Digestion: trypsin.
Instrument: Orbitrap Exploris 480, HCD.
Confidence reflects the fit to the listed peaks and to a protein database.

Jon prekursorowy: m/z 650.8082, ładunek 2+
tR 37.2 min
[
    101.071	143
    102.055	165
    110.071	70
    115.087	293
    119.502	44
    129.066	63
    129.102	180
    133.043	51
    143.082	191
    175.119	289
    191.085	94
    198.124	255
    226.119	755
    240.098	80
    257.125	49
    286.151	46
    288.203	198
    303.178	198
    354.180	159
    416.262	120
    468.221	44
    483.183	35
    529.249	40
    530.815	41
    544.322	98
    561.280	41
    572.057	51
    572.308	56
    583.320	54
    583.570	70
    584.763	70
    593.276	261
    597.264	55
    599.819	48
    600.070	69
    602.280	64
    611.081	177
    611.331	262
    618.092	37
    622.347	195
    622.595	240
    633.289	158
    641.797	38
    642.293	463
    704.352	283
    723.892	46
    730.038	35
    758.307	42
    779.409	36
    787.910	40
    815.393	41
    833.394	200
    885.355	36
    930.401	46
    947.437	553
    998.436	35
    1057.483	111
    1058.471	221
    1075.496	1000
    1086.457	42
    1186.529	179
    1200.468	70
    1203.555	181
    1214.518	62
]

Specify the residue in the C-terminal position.
Arginine, symbol R.

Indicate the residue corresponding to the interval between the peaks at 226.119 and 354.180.
Gap 128.061: glutamine (Q), residue mass 128.059.

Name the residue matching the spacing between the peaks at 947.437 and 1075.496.
Between the peaks lies a gap of 128.059, matching glutamine (Q), for which the residue mass is 128.059.

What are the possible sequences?
PQQNEC[Carbamidomethyl]QIQR
Match confidence: almost certain, 99%
Other possibilities: -

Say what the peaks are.
175.119 -> y1, 303.178 -> y2, 416.262 -> y3, 544.322 -> y4, 704.352 -> y5, 833.394 -> y6, 947.437 -> y7, 1075.496 -> y8, 1203.555 -> y9, 602.280 -> y9^2+, 226.119 -> b2, 354.180 -> b3, 468.221 -> b4, 597.264 -> b5, 885.355 -> b7, 998.436 -> b8, 286.151 -> y2-17, 1057.483 -> y8-18, 1058.471 -> y8-17, 529.249 -> y8-18^2+, 1186.529 -> y9-17, 593.276 -> y9-18^2+, 198.124 -> a2, 641.797 -> precursor-18^2+, 642.293 -> precursor-17^2+, 257.125 -> int QQ, 101.071 -> immonium Q, 102.055 -> immonium E, 133.043 -> immonium C(cam)

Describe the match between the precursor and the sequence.
With a calculated m/z of 650.8068, the error comes to +2.2 ppm.